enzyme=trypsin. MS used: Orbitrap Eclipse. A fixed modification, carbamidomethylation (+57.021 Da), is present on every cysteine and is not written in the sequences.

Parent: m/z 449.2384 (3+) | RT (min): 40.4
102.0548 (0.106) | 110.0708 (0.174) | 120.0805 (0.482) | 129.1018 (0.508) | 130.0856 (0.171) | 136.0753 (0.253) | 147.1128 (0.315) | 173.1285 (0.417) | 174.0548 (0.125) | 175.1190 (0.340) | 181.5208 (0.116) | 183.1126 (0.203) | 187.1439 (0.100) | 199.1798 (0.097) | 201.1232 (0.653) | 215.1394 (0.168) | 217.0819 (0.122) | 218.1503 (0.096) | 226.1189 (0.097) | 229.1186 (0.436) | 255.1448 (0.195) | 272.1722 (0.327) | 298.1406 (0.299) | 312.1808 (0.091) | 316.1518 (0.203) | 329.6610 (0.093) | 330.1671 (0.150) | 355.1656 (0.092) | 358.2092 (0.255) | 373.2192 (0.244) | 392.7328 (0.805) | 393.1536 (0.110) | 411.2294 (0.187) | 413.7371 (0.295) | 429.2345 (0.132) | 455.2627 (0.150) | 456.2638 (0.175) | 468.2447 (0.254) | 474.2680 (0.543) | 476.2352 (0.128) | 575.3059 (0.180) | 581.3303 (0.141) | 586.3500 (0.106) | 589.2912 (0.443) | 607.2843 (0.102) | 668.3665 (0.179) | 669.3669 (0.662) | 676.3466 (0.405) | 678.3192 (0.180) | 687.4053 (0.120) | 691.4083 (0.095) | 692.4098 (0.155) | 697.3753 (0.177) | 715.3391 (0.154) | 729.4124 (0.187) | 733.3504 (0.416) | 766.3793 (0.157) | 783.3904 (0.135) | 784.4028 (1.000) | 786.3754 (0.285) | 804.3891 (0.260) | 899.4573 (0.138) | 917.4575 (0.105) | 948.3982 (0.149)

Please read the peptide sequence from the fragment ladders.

The precursor ion (m/z 449.2384, charge 3+) has a neutral mass of 1344.693 Da.

In the y series, reading runs from the C-terminus and begins at water plus a proton (19.018):
y1 175.1190: +156.1012 = R
y2 272.1722: +97.0532 = P
y3 373.2192: +101.0470 = T
y4 474.2680: +101.0488 = T
y5 589.2912: +115.0232 = D
y7 733.3504: +144.0592 = a gap, perhaps G + S
y8 804.3891: +71.0387 = A
End of the y ladder to MH+: 541.31 = an open gap

From the N-terminus, the b series, with one proton (1.007) as its origin:
b2 229.1186: +228.1113 = a gap, perhaps D + L/I, or E + V, or M + P
b3 316.1518: +87.0332 = S
b4 429.2345: +113.0827 = L/I

b 429.2345 plus y 804.3891 differs from the neutral mass plus two protons by 113.08 = L/I

These steps get as far as {228.1113}SLLA{144.0592}DTTPR, leaving the gaps open. Each L may be isoleucine.

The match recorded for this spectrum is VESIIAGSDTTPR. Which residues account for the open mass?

VE weighs 228.111, for the gap of 228.1113.
GS weighs 144.053, for the gap of 144.0592.
The whole peptide comes to 1344.689 Da, against 1344.693 measured.

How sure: 99%
Peak assignments:
m/z 102.0548: imm(E)
m/z 175.1190: y1+
m/z 201.1232: a2+
m/z 229.1186: b2+
m/z 255.1448: y2-NH3+
m/z 272.1722: y2+
m/z 298.1406: b3-H2O+
m/z 316.1518: b3+
m/z 329.6610: y6-H2O++
m/z 330.1671: internal ESI
m/z 373.2192: y3+
m/z 411.2294: b4-H2O+
m/z 429.2345: b4+
m/z 474.2680: y4+
m/z 589.2912: y5+
m/z 715.3391: y7-H2O+
m/z 733.3504: y7+
m/z 786.3754: y8-H2O+
m/z 804.3891: y8+
m/z 899.4573: y9-H2O+